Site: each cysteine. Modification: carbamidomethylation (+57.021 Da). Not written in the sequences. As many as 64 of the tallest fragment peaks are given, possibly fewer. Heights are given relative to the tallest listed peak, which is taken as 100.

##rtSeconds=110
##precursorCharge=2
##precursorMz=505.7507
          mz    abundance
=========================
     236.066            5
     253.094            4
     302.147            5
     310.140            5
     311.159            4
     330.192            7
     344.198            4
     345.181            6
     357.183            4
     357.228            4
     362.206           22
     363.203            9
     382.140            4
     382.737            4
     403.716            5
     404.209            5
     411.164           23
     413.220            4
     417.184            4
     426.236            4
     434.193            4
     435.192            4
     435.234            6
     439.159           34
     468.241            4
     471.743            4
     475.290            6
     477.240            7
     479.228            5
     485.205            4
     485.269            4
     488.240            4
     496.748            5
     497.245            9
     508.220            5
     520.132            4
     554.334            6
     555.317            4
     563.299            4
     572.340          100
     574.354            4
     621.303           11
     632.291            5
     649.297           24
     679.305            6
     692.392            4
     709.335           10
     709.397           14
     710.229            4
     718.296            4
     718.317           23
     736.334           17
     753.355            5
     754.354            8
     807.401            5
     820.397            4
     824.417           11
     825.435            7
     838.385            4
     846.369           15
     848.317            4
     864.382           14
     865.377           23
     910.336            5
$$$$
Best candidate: GEDHPLSQK
P(correct): 0.65
Alternative assignments: GEDHPISQK (0.35)
Mass alone cannot separate the I and L versions.
Peak identities, taking the likeliest candidate:
ion	m/z
y3	362.21
y4	475.29
y5	572.34
y6	709.40
y7	824.42
y8^2	477.24
b4	439.16
b6	649.30
b7	736.33
b8	864.38
y3-H2O	344.20
y3-NH3	345.18
y5-H2O	554.33
y5-NH3	555.32
y7-NH3	807.40
y7-H2O^2	403.72
y7-NH3^2	404.21
y8-H2O^2	468.24
b7-H2O	718.32
b8-H2O	846.37
a4	411.16
a6	621.30
parent-H2O^2	496.75
parent-NH3^2	497.25
DH internal	253.09
EDH internal	382.14
PLSQ internal	426.24
HPLS internal	435.23

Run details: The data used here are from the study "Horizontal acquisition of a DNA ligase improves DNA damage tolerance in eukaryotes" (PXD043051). Origin (species): Adineta vaga. Conditions of this sample: material: whole animal soluble protein extract. Peptides were generated by digestion with trypsin. Data acquired on timsTOF Pro.